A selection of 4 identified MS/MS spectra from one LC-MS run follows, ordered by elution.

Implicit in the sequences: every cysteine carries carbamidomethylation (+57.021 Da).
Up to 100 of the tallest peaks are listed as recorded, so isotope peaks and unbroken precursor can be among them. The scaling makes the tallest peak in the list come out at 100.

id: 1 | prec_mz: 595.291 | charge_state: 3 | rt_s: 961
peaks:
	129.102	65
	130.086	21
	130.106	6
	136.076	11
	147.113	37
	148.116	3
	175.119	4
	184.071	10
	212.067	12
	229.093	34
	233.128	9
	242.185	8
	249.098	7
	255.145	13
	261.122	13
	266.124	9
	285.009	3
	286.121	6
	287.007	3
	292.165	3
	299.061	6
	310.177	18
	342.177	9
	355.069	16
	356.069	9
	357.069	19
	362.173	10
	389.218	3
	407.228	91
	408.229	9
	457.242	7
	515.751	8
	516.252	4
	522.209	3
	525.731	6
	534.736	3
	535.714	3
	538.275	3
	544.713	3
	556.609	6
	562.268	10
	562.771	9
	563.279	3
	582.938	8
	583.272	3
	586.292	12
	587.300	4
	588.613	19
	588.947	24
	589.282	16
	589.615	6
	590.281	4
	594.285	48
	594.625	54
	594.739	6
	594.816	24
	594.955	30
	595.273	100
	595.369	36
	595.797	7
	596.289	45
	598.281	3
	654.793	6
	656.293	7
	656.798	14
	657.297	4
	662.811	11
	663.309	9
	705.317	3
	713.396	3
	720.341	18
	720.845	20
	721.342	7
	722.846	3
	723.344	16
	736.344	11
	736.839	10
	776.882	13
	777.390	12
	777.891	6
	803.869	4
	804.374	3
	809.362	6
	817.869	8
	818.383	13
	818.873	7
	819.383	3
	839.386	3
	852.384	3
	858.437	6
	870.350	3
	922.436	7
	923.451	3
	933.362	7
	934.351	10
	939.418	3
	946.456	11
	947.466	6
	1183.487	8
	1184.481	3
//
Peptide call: NNIKKDESEHEFYK via the M+3 peak
Match confidence: 99%
PTMs: none
Chemical formula: C78H117N21O27
Observed mass: 1782.851 Da (M+3 peak)
Annotation: y1 (147.113) | y2 (310.177) | y3 (457.242) | y4 (586.292) | y5 (723.344) | y5^2 (362.173) | y6 (852.384) | y7 (939.418) | y8^2 (534.736) | y9 (1183.487) | y10^2 (656.293) | y11^2 (720.341) | y12^2 (776.882) | b2 (229.093) | b3 (342.177) | b6 (713.396) | b10^2 (598.281) | b11^2 (662.811) | b12^2 (736.344) | b13^2 (817.869) | y1-H2O (129.102) | y1-NH3 (130.086) | y2-H2O (292.165) | y8-H2O^2 (525.731) | b2-NH3 (212.067) | b13-NH3^2 (809.362) | parent-NH3^3 (588.613) | parent^3 (594.285) | imm. Y (136.076) | y1-H2O M+1 (130.106) | y1 M+1 (148.116) | y4 M+1 (587.300) | parent-NH3^3 M+1 (588.947) | parent-NH3^3 M+2 (589.282) | parent-NH3^3 M+3 (589.615) | parent^3 M+1 (594.625) | parent^3 M+2 (594.955) | y10^2 M+1 (656.798) | y10^2 M+2 (657.297) | b11^2 M+1 (663.309) | y11^2 M+1 (720.845) | y11^2 M+2 (721.342) | y12^2 M+1 (777.390) | y12^2 M+2 (777.891) | y9 M+1 (1184.481)

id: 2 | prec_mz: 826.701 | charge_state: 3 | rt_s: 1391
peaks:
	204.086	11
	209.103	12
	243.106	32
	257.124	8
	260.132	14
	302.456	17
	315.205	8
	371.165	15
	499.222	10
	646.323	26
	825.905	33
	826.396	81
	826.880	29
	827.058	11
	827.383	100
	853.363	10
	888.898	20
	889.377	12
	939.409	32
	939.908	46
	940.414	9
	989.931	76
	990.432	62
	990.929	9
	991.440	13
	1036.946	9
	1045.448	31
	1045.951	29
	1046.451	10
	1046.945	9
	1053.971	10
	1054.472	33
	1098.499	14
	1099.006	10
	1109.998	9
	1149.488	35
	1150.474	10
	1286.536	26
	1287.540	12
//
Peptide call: AGNQQTTAQQYHDEMQSQQQR via the M+1 peak
Match confidence: 90%
PTMs: none
Chemical formula: C98H153N35O39S
Observed mass: 2477.081 Da (M+1 peak)
Annotation: y5 (646.323) | y9 (1149.488) | y10 (1286.536) | y13^2 (853.363) | y15^2 (939.409) | y16^2 (989.931) | y17^2 (1053.971) | b3 (243.106) | b4 (371.165) | b5 (499.222) | y17-NH3^2 (1045.448) | internal QQ (257.124) | y15^2 M+1 (939.908) | y15^2 M+2 (940.414) | y16^2 M+1 (990.432) | y16^2 M+2 (990.929) | y17-NH3^2 M+1 (1045.951) | y17-NH3^2 M+2 (1046.451) | y17-NH3^2 M+3 (1046.945) | y17^2 M+1 (1054.472) | y10 M+1 (1287.540)

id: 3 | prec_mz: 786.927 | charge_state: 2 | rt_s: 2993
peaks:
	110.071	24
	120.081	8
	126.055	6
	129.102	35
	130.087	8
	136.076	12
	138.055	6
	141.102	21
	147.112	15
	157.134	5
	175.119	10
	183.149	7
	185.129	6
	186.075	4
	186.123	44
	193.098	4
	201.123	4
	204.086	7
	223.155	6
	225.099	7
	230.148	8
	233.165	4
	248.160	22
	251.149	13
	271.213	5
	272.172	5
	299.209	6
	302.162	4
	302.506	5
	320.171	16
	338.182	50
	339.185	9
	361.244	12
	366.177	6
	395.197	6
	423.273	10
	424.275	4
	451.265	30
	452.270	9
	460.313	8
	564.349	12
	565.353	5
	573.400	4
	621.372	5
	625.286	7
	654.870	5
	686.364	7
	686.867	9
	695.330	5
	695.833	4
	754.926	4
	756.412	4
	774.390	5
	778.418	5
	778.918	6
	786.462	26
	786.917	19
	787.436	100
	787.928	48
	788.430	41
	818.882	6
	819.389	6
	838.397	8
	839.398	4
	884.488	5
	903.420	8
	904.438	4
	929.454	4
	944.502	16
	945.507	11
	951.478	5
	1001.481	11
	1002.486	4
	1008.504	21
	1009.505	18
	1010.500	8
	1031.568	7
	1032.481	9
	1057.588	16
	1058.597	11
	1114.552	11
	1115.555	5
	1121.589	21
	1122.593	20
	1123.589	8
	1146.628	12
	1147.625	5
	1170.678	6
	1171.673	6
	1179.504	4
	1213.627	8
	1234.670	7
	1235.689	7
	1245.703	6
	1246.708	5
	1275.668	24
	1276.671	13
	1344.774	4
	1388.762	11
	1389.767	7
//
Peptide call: ISHLLGLNVTEM(ox)TK via the M+1 peak
Match confidence: 99%
PTMs: oxidation on M12
Chemical formula: C68H118N18O22S
Observed mass: 1571.839 Da (M+1 peak)
Annotation: y1 (147.112) | y2 (248.160) | y3 (395.197) | y5 (625.286) | y7 (838.397) | y8 (951.478) | y9 (1008.504) | y10 (1121.589) | y11 (1234.670) | y12^2 (686.364) | b2 (201.123) | b3 (338.182) | b4 (451.265) | b5 (564.349) | b6 (621.372) | y1-H2O (129.102) | y1-NH3 (130.087) | y2-H2O (230.148) | y9-CH4SO (944.502) | y10-CH4SO (1057.588) | y11-CH4SO (1170.678) | b3-H2O (320.171) | a4 (423.273) | imm. H (110.071) | b3 M+1 (339.185) | a4 M+1 (424.275) | b4 M+1 (452.270) | b5 M+1 (565.353) | y12^2 M+1 (686.867) | y7 M+1 (839.398) | y9-CH4SO M+1 (945.507) | y9 M+1 (1009.505) | y9 M+2 (1010.500) | y10-CH4SO M+1 (1058.597) | y10 M+1 (1122.593) | y10 M+2 (1123.589) | y11-CH4SO M+1 (1171.673)

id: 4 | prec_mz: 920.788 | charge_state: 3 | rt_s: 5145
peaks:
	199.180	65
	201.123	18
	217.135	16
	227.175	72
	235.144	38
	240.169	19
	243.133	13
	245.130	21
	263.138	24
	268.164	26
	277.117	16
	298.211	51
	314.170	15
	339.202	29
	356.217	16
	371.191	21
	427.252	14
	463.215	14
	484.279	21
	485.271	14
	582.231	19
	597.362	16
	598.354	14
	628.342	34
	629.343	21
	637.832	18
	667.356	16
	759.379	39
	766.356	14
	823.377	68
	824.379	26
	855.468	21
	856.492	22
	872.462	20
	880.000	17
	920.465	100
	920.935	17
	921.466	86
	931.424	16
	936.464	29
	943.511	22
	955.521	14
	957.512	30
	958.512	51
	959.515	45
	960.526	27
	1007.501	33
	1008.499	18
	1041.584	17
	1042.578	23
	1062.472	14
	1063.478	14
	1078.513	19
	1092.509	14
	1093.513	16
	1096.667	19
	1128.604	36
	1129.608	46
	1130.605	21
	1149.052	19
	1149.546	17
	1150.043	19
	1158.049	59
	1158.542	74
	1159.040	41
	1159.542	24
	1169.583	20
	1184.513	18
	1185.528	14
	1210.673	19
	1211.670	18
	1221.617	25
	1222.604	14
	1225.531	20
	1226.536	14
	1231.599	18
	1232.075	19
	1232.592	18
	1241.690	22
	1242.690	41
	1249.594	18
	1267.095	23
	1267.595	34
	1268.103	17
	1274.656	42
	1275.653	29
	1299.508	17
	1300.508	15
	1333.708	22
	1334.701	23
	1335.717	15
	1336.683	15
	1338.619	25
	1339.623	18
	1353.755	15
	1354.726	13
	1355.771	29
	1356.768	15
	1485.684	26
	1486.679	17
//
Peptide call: MLYPGQGNNSYIFPGIALGAICAGM(ox)K via the M+1 peak
Match confidence: 99%
PTMs: oxidation on M25
Chemical formula: C123H191N31O35S3
Observed mass: 2759.342 Da (M+1 peak)
Annotation: y5 (582.231) | y7 (766.356) | y8 (823.377) | y9 (936.464) | y10 (1007.501) | y13 (1274.656) | y13^2 (637.832) | b2 (245.130) | b10 (1062.472) | b11 (1225.531) | b12 (1338.619) | b13 (1485.684) | y2-NH3 (277.117) | y8-CH4SO (759.379) | y9-CH4SO (872.462) | y24-NH3^2 (1249.594) | a2 (217.135) | internal PGI (268.164) | internal IAL (298.211) | internal PGIA (339.202) | y8 M+1 (824.379) | y10 M+1 (1008.499) | b10 M+1 (1063.478) | b11 M+1 (1226.536) | y13 M+1 (1275.653) | b12 M+1 (1339.623) | b13 M+1 (1486.679)

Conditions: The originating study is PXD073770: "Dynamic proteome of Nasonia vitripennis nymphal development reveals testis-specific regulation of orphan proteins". Organism(s): Nasonia vitripennis. Proteins were proteolysed with trypsin. Recorded on Q Exactive HF.